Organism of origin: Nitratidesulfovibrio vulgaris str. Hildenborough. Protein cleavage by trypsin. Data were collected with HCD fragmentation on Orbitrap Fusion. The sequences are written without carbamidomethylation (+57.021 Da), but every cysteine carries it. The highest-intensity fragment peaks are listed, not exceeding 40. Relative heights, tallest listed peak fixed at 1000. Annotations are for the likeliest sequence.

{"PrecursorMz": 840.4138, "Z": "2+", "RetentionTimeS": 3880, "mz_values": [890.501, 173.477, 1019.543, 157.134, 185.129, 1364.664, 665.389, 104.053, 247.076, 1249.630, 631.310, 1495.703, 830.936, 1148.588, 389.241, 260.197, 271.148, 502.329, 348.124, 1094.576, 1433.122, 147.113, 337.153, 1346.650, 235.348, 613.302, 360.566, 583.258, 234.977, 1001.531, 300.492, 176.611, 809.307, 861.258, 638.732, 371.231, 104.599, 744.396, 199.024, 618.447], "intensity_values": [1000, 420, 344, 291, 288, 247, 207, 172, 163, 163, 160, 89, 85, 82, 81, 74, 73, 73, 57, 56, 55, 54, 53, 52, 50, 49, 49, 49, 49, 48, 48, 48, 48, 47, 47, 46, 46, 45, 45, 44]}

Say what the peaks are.
104.053 (immonium M), 147.113 (y1), 157.134 (a2), 185.129 (b2), 247.076 (int. MD), 260.197 (y2), 348.124 (int. MDT), 371.231 (y3-H2O), 389.241 (y3), 502.329 (y4), 631.310 (int. PQYLE), 665.389 (y5), 744.396 (int. PQYLEL), 890.501 (y7), 1001.531 (y8-H2O), 1019.543 (y8), 1148.588 (y9), 1249.630 (y10), 1346.650 (y11-H2O), 1364.664 (y11), 1495.703 (y12)

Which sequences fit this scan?
LAMDTEEPQYLELK (very high)